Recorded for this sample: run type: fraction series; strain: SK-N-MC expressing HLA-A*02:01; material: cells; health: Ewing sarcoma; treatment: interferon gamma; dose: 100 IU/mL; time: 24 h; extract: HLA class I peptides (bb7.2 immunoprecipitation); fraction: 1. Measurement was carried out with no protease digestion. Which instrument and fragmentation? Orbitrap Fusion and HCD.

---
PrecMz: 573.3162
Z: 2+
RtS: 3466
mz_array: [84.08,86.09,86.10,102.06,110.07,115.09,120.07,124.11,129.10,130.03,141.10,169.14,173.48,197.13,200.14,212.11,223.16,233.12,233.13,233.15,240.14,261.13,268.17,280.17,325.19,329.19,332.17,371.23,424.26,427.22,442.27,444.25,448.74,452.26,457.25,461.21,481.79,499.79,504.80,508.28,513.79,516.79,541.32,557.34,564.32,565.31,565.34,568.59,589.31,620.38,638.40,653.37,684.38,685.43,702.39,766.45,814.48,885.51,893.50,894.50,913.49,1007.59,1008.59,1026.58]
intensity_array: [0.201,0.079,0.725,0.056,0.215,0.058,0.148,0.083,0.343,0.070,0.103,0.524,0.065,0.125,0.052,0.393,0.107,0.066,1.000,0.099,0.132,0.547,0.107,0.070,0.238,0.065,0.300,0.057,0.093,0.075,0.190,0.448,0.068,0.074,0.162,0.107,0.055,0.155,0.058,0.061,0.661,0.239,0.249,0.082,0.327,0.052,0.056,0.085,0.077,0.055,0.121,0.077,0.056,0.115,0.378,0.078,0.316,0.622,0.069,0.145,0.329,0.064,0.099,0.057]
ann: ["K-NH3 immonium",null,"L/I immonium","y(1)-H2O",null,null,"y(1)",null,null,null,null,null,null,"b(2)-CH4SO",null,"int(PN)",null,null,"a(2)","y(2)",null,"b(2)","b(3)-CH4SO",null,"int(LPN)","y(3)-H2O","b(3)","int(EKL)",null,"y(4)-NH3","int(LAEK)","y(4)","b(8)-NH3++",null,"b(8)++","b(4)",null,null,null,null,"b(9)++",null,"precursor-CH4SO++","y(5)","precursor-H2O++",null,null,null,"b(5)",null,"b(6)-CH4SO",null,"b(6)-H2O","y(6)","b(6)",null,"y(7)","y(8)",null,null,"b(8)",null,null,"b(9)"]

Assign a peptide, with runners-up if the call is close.
M(ox)LAEKLPNLT (0.99)

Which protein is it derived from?
Acidic leucine-rich nuclear phosphoprotein 32 family member B (ANP32B, Q92688), residues 82 to 91.

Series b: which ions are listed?
b2, b3, b4, b5, b6, b8 and b9.